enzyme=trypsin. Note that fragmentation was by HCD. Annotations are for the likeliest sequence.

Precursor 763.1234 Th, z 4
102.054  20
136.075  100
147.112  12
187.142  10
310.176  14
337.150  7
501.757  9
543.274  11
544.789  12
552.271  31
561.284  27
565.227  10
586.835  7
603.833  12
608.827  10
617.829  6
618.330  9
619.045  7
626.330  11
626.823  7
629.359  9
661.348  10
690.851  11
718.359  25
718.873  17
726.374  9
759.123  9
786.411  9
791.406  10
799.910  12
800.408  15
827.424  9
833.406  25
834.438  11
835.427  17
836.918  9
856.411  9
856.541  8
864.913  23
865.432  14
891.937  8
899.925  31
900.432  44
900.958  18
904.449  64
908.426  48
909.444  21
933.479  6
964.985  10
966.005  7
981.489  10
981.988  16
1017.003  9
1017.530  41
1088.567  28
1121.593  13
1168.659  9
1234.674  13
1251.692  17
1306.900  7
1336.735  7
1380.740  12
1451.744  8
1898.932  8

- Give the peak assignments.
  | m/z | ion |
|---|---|
| 147.112 | y1 |
| 310.176 | y2 |
| 833.406 | y7 |
| 904.449 | y8 |
| 1017.530 | y9 |
| 1088.567 | y10 |
| 544.789 | y10++ |
| 626.330 | y11++ |
| 690.851 | y12++ |
| 1451.744 | y13 |
| 726.374 | y13++ |
| 864.913 | y16++ |
| 908.426 | y17++ |
| 964.985 | y18++ |
| 933.479 | b8 |
| 561.284 | b10++ |
| 617.829 | b11++ |
| 661.348 | b12++ |
| 718.359 | b14++ |
| 799.910 | b15++ |
| 835.427 | b16++ |
| 899.925 | b17++ |
| 1017.003 | b19++ |
| 856.411 | y16-NH3++ |
| 501.757 | b9-H2O++ |
| 552.271 | b10-H2O++ |
| 608.827 | b11-H2O++ |
| 102.054 | imm. E |
| 136.075 | imm. Y |
| 618.330 | b11++ 13C |
| 800.408 | b15++ 13C |
| 900.432 | b17++ 13C |

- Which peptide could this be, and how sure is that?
  #1 [Acetyl]-KGDRVFTSSTISGGYAEYALAADHTVYK (prob. 99%)